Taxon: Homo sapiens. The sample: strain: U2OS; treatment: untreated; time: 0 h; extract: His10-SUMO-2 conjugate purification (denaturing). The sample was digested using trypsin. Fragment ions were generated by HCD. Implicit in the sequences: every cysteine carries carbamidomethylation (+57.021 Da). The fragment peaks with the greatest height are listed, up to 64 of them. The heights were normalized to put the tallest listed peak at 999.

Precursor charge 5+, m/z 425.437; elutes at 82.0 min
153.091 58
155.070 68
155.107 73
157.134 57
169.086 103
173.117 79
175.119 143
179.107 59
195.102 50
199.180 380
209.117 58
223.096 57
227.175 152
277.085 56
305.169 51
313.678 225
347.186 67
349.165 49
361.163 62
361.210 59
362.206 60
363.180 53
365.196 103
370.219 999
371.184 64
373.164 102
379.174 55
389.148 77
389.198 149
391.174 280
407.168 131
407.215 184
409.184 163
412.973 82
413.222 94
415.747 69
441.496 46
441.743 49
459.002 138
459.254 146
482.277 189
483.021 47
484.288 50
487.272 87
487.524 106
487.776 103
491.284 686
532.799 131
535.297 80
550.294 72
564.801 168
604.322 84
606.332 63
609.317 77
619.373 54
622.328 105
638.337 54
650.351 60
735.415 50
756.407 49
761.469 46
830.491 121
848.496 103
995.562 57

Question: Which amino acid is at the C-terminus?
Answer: Arginine, written R.

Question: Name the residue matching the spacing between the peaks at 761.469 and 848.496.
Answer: The separation is 87.027, consistent with serine (S) at residue mass 87.032.

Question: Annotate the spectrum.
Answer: 175.119 (y1); 313.678 (y5^2); 370.219 (y6^2); 491.284 (y8^2); 564.801 (y9^2); 638.337 (y10^2); 609.317 (y15^3); 227.175 (b2); 761.469 (b7); 848.496 (b8); 995.562 (b9); 650.351 (b17^3); 305.169 (y5-17^2); 361.210 (y6-18^2); 482.277 (y8-18^2); 532.799 (y9-64^2); 606.332 (y10-64^2); 830.491 (b8-18); 415.747 (b8-18^2); 199.180 (a2); 277.085 (internal M(ox)E)

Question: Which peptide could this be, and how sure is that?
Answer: LLALHNVSFM(ox)ELLSAHRR (secure, 99%)

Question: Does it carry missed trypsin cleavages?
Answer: 1 found, after R17.

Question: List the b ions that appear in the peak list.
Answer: b2, b7, b8, b9 and b17.

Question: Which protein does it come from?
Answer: Protein PML (PML, P29590), residues 797 to 814.